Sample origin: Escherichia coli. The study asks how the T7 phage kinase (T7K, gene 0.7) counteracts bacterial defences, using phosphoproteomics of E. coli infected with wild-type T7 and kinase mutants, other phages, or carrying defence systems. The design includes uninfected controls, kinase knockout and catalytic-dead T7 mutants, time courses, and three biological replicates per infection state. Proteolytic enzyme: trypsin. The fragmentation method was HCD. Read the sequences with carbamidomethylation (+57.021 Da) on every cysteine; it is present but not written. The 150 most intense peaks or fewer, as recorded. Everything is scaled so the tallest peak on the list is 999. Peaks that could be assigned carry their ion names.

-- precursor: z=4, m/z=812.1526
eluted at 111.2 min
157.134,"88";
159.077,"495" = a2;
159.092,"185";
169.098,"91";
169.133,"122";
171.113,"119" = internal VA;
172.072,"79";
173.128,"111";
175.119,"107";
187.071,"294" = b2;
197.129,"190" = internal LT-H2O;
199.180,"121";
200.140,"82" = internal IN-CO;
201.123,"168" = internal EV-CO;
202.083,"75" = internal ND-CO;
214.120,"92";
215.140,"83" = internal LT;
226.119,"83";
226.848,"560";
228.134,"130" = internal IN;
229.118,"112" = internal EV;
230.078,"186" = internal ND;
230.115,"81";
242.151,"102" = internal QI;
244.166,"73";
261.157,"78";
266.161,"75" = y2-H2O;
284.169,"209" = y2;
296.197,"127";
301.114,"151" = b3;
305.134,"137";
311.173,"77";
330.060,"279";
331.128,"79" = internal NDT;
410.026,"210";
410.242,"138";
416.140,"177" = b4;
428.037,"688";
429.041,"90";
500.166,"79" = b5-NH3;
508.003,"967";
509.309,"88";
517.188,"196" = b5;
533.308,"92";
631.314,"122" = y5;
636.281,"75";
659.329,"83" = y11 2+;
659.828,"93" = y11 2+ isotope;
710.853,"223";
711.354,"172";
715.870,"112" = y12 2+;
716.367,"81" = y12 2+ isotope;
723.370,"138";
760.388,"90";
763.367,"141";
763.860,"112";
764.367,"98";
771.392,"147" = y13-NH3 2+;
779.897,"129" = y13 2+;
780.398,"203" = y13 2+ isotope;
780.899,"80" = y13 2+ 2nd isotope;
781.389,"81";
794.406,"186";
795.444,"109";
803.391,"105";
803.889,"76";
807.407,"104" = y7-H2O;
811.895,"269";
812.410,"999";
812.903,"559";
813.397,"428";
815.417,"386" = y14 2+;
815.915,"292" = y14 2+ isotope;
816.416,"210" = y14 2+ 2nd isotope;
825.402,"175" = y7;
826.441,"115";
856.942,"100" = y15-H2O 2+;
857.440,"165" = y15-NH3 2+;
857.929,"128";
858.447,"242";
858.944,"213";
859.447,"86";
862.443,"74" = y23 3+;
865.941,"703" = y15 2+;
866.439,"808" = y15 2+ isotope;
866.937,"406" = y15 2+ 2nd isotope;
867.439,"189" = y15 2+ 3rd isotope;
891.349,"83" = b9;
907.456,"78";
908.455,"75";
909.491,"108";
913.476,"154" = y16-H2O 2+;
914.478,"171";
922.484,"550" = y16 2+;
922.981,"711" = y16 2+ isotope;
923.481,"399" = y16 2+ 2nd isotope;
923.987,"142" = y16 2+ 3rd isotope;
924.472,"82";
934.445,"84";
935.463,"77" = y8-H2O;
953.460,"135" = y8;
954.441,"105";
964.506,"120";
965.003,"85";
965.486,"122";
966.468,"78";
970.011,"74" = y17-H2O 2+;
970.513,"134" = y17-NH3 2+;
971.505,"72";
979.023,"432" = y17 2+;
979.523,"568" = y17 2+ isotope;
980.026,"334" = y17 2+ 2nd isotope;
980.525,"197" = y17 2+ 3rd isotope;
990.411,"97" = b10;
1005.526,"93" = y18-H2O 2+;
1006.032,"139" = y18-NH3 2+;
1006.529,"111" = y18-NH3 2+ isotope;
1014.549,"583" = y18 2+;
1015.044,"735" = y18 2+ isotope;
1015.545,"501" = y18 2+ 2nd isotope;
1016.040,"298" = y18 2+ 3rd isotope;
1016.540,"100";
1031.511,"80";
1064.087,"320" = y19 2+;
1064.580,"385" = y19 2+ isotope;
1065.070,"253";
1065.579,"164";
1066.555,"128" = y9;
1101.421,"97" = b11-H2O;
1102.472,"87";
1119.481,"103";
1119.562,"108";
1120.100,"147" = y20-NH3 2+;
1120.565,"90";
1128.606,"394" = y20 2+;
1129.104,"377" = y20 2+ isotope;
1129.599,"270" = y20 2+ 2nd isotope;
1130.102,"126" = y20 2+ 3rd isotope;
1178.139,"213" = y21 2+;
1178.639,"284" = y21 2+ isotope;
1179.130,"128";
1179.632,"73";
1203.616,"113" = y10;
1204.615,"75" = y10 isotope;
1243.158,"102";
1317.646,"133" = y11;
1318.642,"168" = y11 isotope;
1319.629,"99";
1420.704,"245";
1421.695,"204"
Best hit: DANDTGSTEVQ[Deamidated]VALLTAQINHLQGHFAEHK, probability 95%
Modified residues: deamidation on Q11
Theoretical neutral mass: 3244.5749 Da
Mass error: +2.0 ppm
Matched intensity: 58%
Bond coverage: 22 of 29
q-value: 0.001
Source protein: Small ribosomal subunit protein uS15 (rpsO, Q8X9M2)
Stretches of unproven order: D1-A2, G6-S7, T8-E9, G24-H25, F26-E28, H29-K30